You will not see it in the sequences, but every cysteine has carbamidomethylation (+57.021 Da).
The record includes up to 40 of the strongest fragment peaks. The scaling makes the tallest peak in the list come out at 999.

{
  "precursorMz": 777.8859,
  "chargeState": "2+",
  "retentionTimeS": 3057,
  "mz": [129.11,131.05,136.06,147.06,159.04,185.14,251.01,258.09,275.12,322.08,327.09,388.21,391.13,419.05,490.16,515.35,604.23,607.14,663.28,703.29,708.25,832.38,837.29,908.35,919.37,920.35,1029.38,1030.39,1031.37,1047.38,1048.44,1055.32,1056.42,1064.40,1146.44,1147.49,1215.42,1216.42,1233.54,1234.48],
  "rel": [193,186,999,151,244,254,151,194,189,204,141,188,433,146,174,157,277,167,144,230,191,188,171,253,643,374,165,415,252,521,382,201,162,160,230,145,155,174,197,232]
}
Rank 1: SAYSVQSEVSEIQK
How sure: almost certain
PTMs: none | Calculated monoisotopic mass: 1553.7573 Da | Error: -0.0 ppm | Explained intensity: 71% | Backbone bonds with an ion: 11 of 13 | From protein: Peptidase C1A papain C-terminal domain-containing protein (A0A913WWU2) | Location: 229-242 | Species: Exaiptasia diaphana | Stretches of unproven order: S1-A2, S10-E11
Peaks accounted for: imm Y = 136.06, y8 = 919.37, y9 = 1047.38, b4-H2O = 391.13, y9-NH3 = 1030.39, y9 M+1 = 1048.44, y8 M+1 = 920.35, y5 = 604.23, y9-NH3 M+1 = 1031.37, b2 = 159.04, y6 = 703.29, y10 = 1146.44, b3 = 322.08, y11 = 1233.54, y2-NH3 = 258.09, y2 = 275.12, y7 = 832.38, y3 = 388.21, a2 = 131.05, b5-H2O = 490.16, y9-H2O = 1029.38, y9-H2O++ = 515.35, y1 = 147.06, y10 M+1 = 1147.49

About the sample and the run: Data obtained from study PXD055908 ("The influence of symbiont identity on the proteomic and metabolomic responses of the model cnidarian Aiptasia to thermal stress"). The analysed material came from Exaiptasia diaphana. Recorded for this sample: material: host tissue fraction (symbionts removed). The proteins underwent trypsin digestion. Precursors were fragmented using HCD; instrument: Orbitrap Fusion Lumos. Fragment m/z values are accurate only to about 0.5.